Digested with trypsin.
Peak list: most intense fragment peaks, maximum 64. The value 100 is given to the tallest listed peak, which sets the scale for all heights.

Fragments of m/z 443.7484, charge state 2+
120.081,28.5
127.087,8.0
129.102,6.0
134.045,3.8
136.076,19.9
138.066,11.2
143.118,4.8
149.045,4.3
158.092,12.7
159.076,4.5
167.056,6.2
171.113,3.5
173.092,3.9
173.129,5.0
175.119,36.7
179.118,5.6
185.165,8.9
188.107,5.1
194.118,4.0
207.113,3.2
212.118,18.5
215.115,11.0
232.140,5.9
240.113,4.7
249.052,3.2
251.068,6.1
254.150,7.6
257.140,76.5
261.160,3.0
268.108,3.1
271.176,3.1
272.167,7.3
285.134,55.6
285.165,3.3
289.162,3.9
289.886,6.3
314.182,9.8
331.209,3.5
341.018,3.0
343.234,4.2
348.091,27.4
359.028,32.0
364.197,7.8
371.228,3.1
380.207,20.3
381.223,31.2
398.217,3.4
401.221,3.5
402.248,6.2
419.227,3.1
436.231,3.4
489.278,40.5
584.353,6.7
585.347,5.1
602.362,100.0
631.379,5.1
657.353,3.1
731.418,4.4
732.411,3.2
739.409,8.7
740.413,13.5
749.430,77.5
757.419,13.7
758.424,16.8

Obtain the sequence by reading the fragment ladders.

Precursor m/z 443.7484 at 2+ works out to 885.482 Da neutral mass.

The y ions, taken from the C-terminus, build up from water plus a proton (19.018):
y1 175.119: +156.101 = R
y2 232.140: +57.021 = G
y3 331.209: +99.069 = V
y4 402.248: +71.039 = A
y5 489.278: +87.030 = S
y6 602.362: +113.084 = L/I
y7 749.430: +147.068 = F
Remaining mass between the last y ion and MH+: 137.06 = H

b series, read from the N-terminus, starting from a proton (1.007):
b2 285.134: +284.127 = perhaps F + H (order unknown)
b3 398.217: +113.083 = L/I

Peptide: HFLSAVGR | calculated mass: 885.482 Da. Note that the steps do not separate L from I.

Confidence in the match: 99%
Peak annotations: [(120.081, "imm. F"), (143.118, "AV-28 internal"), (158.092, "y1-17"), (159.076, "SA internal"), (171.113, "AV internal"), (175.119, "y1"), (215.115, "y2-17"), (232.140, "y2"), (257.140, "a2"), (261.160, "FL internal"), (285.134, "b2"), (314.182, "y3-17"), (331.209, "y3"), (371.228, "LSAV internal"), (380.207, "b3-18"), (398.217, "b3"), (402.248, "y4"), (419.227, "FLSA internal"), (489.278, "y5"), (584.353, "y6-18"), (602.362, "y6"), (731.418, "y7-18"), (749.430, "y7")]